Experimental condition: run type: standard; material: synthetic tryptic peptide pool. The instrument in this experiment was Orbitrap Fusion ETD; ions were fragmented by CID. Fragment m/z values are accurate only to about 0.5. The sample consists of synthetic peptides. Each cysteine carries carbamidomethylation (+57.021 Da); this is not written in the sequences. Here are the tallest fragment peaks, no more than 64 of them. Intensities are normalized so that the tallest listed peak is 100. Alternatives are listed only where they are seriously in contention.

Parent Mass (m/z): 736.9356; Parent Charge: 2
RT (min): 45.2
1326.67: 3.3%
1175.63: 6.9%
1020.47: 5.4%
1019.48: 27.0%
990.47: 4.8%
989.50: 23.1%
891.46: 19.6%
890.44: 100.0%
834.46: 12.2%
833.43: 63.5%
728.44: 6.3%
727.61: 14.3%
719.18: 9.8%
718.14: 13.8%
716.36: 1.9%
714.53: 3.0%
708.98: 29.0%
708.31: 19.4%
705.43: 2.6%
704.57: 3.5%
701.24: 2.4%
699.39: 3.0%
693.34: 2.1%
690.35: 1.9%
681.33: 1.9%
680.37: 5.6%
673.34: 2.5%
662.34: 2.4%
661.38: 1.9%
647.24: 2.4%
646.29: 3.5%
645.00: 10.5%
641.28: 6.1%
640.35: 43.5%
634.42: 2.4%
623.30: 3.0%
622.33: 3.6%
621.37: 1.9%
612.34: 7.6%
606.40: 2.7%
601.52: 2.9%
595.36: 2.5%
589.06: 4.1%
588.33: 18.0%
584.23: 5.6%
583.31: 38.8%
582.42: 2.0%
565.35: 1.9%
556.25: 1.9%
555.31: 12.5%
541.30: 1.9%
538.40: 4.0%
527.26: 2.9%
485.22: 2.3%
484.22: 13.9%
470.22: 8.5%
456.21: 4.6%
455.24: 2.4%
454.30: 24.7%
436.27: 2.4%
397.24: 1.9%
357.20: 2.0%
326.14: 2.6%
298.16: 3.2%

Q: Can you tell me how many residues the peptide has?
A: Residue count: 14.

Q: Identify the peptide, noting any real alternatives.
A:
#1 ALIWVGPPGQPPLK (very high, 99%)

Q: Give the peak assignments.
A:
- 298.16: b(3)
- 357.20: y(3)
- 436.27: y(4)-H2O
- 454.30: y(4)
- 455.24: y(4) iso1
- 456.21: a(4)
- 484.22: b(4)
- 485.22: b(4) iso1
- 555.31: a(5)
- 582.42: y(5)
- 583.31: b(5)
- 584.23: b(5) iso1
- 588.33: y(11)^2
- 612.34: a(6)
- 621.37: y(6)-H2O
- 640.35: b(6)
- 641.28: b(6) iso1
- 645.00: y(12)^2
- 727.61: precursor-H2O^2
- 833.43: y(8)
- 834.46: b(8)
- 890.44: y(9)
- 989.50: y(10)
- 990.47: y(10) iso1
- 1019.48: b(10)
- 1020.47: b(10) iso1
- 1175.63: y(11)
- 1326.67: b(13)

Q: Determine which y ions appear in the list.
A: y3, y4, y5, y8, y9, y10, y11 and y12.

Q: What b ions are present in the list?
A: b3, b4, b5, b6, b8, b10 and b13.